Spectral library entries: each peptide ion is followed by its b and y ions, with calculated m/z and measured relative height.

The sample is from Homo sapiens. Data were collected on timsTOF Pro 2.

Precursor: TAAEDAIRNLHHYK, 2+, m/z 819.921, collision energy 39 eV
447.235 100 y3
811.421 98 y6
828.421 46 b8
967.522 42 y7
1055.548 88 b10

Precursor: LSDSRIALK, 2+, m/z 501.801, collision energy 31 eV
260.197 26 y2
316.150 22 b3
331.234 22 y3
444.318 16 y4
559.283 20 b5
600.419 16 y5
672.367 19 b6
687.451 25 y6
743.405 61 b7
802.478 53 y7
856.489 37 b8
889.510 100 y8

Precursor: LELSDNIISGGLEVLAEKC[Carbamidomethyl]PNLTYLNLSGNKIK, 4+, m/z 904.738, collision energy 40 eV
243.134 75 b2
356.218 69 b3
437.261 38 y8++
443.250 21 b4
493.803 35 y9++
558.277 12 b5
559.356 31 y5
575.335 33 y10++
625.859 42 y11++
646.388 40 y6
672.320 82 b6
682.401 50 y12++
759.472 22 y7
785.404 100 b7
787.949 69 y14++
867.964 41 y15++
873.515 54 y8
898.488 17 b8
932.011 27 y16++
986.599 34 y9
996.533 45 y17++
1021.527 34 b19++
1032.051 24 y18++
1042.542 21 b10
1088.593 81 y19++
1099.563 21 b11
1138.128 40 y20++
1149.663 27 y10
1183.617 49 b22++
1202.649 31 y21++
1212.647 26 b12
1250.710 18 y11
1287.702 14 y23++
1315.673 36 b24++
1316.212 72 y24++
1341.690 20 b13
1359.728 14 y25++
1363.794 27 y12
1416.270 27 y26++
1440.758 24 b14
1553.842 20 b15
1574.890 19 y14